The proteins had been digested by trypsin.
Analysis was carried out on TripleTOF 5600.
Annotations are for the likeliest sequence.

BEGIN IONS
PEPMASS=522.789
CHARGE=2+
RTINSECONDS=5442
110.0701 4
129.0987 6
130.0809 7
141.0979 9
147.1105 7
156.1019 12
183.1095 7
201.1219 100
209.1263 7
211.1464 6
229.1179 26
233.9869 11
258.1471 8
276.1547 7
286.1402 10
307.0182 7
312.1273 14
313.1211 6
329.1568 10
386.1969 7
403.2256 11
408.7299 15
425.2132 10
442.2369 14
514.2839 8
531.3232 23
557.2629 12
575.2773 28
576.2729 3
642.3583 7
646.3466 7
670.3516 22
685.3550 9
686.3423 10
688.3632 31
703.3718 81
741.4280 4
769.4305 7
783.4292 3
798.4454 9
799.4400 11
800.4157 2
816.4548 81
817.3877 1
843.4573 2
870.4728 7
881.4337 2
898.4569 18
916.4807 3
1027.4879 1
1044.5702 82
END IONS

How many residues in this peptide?
Length: 9 residues.

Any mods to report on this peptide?
None to report.

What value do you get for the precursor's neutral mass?
Applying (m/z − 1.00728) × 2 yields 1043.563 Da.

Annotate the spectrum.
147.1105 → y1
201.1219 → a2
229.1179 → b2
258.1471 → y2-H2O
276.1547 → y2
286.1402 → internal-LGD
329.1568 → internal-GDR
408.7299 → y7²⁺
442.2369 → internal-LGDR
531.3232 → y4
642.3583 → a6
646.3466 → y5
670.3516 → b6
685.3550 → y6-H2O
686.3423 → y6-NH3
703.3718 → y6
741.4280 → a7
769.4305 → b7
798.4454 → y7-H2O
799.4400 → y7-NH3
816.4548 → y7
881.4337 → b8-NH3
898.4569 → b8
1044.5702 → p

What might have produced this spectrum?
DILGDRVEK
How sure: 99%
Alternatives: -

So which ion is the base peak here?
mz=201.1219; ion=a2; description=the first 2 residues (DI), charge 1+, minus CO